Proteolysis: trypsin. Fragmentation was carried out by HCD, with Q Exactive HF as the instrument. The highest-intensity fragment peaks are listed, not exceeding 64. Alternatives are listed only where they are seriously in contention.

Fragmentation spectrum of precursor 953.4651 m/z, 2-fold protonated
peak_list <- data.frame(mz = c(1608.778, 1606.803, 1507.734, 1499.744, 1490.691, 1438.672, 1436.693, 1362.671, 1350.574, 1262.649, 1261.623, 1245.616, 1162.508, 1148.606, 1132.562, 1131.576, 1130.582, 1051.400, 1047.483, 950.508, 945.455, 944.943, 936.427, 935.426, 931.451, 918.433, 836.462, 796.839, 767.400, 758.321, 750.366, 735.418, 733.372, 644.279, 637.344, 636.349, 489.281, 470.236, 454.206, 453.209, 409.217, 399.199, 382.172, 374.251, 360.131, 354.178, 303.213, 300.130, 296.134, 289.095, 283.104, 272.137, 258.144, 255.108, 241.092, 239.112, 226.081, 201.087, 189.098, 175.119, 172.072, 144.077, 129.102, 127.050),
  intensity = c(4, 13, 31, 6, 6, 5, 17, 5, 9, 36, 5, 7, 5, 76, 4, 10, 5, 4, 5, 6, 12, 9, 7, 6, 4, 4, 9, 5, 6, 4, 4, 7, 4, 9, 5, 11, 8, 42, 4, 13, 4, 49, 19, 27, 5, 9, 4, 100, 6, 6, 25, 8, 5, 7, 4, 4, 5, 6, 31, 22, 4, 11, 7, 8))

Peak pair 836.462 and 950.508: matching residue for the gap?
The gap comes to 114.046. The residue that fits is asparagine (N), residue mass 114.043.

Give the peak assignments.
175.119 = y1; 303.213 = y2; 374.251 = y3; 489.281 = y4; 636.349 = y5; 735.418 = y6; 836.462 = y7; 950.508 = y8; 1436.693 = y12; 1507.734 = y13; 1606.803 = y14; 172.072 = b1; 300.130 = b2; 399.199 = b3; 470.236 = b4; 283.104 = b2-NH3; 382.172 = b3-NH3; 453.209 = b4-NH3; 144.077 = a1; 272.137 = a2; 454.206 = int. NPQN

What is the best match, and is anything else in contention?
(cam)-NQVAM(ox)NPQNTVFDAKR
Posterior probability: 0.85
Runners-up: none found

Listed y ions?
y1, y2, y3, y4, y5, y6, y7, y8, y12, y13 and y14.

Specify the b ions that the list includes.
b1, b2, b3 and b4.